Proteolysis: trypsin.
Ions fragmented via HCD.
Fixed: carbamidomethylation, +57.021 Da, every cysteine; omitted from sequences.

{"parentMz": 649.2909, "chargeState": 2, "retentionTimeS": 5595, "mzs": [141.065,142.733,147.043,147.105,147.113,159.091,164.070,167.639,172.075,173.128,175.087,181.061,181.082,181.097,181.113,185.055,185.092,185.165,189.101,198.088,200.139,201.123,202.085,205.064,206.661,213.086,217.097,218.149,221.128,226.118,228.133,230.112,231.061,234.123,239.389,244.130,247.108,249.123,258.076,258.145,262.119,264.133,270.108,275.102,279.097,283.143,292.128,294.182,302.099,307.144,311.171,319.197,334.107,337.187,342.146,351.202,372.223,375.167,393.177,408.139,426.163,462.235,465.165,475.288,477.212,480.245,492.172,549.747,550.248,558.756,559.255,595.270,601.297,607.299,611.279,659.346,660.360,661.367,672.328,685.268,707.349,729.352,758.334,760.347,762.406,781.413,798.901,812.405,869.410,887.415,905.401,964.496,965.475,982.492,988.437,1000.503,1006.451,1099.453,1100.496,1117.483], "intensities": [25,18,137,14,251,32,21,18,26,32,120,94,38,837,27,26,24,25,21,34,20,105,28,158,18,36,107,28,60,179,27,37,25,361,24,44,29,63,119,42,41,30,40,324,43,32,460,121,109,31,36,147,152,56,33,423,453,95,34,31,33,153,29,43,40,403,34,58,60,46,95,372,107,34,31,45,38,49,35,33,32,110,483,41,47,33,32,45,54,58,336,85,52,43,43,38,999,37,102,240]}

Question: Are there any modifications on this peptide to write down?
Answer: No, none.

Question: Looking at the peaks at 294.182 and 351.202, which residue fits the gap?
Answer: Spacing 57.020 -> glycine (G), residue mass 57.021.

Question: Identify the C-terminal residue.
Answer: Lysine, written K.

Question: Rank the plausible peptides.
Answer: YQTFYDEGFK
Est. probability: 99%

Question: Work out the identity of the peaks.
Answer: 147.113 = y1 +K, 294.182 = y2 +F, 351.202 = y3 +G, 480.245 = y4 +E, 595.270 = y5 +D, 758.334 = y6 +Y, 905.401 = y7 +F, 1006.451 = y8 +T, 292.128 = b2 +YQ, 393.177 = b3 +T, 462.235 = y4-H2O, 988.437 = y8-H2O, 1117.483 = y9-NH3, 558.756 = y9-H2O++, 275.102 = b2-NH3, 375.167 = b3-H2O, 264.133 = a2, 221.128 = internal TF-CO, 230.112 = internal QT, 249.123 = internal TF, 279.097 = internal YD, 302.099 = internal DEG, 408.139 = internal YDE, 426.163 = internal FYD